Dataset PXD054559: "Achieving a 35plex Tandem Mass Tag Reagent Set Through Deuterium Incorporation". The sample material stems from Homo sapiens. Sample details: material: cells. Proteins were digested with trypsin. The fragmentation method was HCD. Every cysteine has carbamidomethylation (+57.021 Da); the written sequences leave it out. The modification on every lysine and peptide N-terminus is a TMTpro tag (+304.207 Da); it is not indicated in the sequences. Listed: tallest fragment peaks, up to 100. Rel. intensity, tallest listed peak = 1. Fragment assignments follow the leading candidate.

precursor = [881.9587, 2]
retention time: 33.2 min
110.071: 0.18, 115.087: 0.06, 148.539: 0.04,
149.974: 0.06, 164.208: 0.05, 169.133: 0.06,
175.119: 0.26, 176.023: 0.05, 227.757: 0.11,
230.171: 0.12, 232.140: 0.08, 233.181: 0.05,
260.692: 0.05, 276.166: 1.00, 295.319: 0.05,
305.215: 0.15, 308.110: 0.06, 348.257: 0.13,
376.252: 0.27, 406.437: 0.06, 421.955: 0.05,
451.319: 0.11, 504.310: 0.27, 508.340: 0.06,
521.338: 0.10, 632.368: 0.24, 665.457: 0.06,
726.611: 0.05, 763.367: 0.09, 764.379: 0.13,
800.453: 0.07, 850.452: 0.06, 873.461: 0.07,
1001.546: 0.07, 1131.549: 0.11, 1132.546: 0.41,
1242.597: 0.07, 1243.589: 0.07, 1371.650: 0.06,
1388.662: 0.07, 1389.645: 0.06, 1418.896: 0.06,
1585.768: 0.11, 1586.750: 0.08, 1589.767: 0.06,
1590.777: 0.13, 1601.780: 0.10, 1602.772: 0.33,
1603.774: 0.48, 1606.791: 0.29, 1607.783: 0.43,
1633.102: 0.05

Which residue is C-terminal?
R (arginine).

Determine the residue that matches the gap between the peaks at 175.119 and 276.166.
A gap of 101.047 fits threonine (T), residue mass 101.048.

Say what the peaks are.
y2 at 276.166, b1 at 376.252, b2 at 504.310, y1 at 175.119, b3 at 632.368, tag ion at 305.215, a1 at 348.257, y10 at 1131.549, b5 at 800.453

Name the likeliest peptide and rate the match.
AQQPAAELMQDTR, probability 0.99

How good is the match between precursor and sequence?
With a calculated m/z of 881.9575, the error comes to +1.4 ppm.

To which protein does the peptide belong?
Tripartite motif-containing protein 26 (TRIM26, Q12899), residues 246 to 258.

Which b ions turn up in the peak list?
b1, b2, b3 and b5.

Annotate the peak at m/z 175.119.
That peak, m/z 175.119, is y1: the last residue (R), charge 1+.